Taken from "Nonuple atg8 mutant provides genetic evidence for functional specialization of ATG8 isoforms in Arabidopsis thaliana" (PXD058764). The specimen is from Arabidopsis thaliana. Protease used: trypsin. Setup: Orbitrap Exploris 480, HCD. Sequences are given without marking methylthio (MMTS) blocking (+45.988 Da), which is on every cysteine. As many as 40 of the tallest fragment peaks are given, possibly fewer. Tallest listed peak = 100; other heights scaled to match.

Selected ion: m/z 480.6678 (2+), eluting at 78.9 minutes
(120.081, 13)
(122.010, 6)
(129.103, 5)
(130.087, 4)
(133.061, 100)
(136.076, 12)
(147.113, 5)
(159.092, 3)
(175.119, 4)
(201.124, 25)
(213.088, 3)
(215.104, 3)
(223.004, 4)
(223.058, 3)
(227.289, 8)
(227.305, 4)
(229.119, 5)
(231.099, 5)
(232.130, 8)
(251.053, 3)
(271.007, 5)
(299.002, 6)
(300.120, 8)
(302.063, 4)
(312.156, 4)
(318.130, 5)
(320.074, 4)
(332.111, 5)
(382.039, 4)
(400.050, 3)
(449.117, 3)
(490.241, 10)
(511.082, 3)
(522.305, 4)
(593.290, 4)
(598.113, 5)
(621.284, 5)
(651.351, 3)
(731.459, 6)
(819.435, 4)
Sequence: CCTESLVN - 0.95
PTMs: only the fixed ones
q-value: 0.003
Measured neutral mass: 959.321 Da
Specificity: one end was not made by the enzyme
Residues whose order the peaks leave open: E4-L6
Matched peaks:
ion	m/z
a1	122.010
y1	133.061
int(SL)	201.124
int(TE-H2O)	213.088
y2-NH3	215.104
int(CT-CO)	223.058
int(TE)	231.099
y2	232.130
int(CT)	251.053
a2	271.007
b2	299.002
int(TES-H2O)	300.120
int(TES)	318.130
b3-H2O	382.039
b3	400.050
b4-H2O	511.082
b5-H2O	598.113